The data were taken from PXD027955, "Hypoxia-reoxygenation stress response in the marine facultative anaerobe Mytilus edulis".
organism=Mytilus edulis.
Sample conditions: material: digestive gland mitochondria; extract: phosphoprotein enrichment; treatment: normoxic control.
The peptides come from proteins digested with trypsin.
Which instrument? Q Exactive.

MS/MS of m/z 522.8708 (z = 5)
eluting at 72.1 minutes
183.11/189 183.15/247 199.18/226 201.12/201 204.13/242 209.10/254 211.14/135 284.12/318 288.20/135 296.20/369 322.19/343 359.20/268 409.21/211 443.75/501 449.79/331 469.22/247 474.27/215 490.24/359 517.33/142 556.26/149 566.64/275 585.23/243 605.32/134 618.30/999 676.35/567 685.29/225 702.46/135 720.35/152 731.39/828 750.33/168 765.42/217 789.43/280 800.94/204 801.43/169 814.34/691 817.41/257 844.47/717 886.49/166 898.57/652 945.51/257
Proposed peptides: {"AHLM(+15.99)SEEVPADWDSKPVK(+57.02)TLVGK": "very likely, 90%"}
Precursor mass error: +0.6 ppm | Matched intensity: 39% | Bonds covered: 13 of 22 | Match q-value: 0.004 | Source protein: Protein disulfide-isomerase (MEDL_49254, A0A8S3TYR7) | Protein's organism: Mytilus edulis | Residues the ladder does not order: A1-H2, D11-K15, P16-V17, T19-V21, G22-K23
Fragment ions:
204.13 → y2
517.33 → y5
702.46 → y6
898.57 → y8
449.79 → y8 2+
765.42 → y13 2+
800.94 → y14 2+
566.64 → y15 3+
209.10 → b2
322.19 → b3
469.22 → b4
556.26 → b5
685.29 → b6
814.34 → b7
750.33 → b7-CH4SO
284.12 → internal PAD
585.23 → internal PADWD